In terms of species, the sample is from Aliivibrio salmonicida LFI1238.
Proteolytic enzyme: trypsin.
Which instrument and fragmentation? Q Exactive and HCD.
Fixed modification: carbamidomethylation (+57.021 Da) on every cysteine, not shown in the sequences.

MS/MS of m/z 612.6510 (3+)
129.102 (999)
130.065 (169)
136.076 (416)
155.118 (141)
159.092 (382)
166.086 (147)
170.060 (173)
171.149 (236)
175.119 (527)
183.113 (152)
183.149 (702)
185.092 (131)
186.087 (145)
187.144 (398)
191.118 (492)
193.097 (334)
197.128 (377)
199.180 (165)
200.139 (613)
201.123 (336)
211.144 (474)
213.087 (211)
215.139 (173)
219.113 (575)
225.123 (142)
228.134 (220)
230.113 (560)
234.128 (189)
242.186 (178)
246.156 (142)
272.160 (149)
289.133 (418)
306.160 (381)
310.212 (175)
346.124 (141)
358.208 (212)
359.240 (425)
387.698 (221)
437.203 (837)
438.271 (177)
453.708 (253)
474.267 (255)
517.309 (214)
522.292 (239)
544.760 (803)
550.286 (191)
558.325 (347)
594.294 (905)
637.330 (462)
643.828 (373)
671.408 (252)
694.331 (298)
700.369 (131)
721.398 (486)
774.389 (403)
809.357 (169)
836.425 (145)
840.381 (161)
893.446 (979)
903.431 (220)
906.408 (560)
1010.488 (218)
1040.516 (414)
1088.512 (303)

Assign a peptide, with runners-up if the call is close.
[Gln->pyro-Glu]-QLDPLVVGQEHYDIAR
Chance of being right: 99%

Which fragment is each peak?
  175.119 y(1)
  246.156 y(2)
  359.240 y(3)
  474.267 y(4)
  637.330 y(5)
  774.389 y(6)
  387.698 y(6)++
  903.431 y(7)
  1088.512 y(9)
  544.760 y(9)++
  594.294 y(10)++
  643.828 y(11)++
  700.369 y(12)++
  225.123 b(2)
  437.203 b(4)
  550.286 b(5)
  197.128 a(2)
  522.292 a(5)
  310.212 PLV internal
  136.076 Imm-Y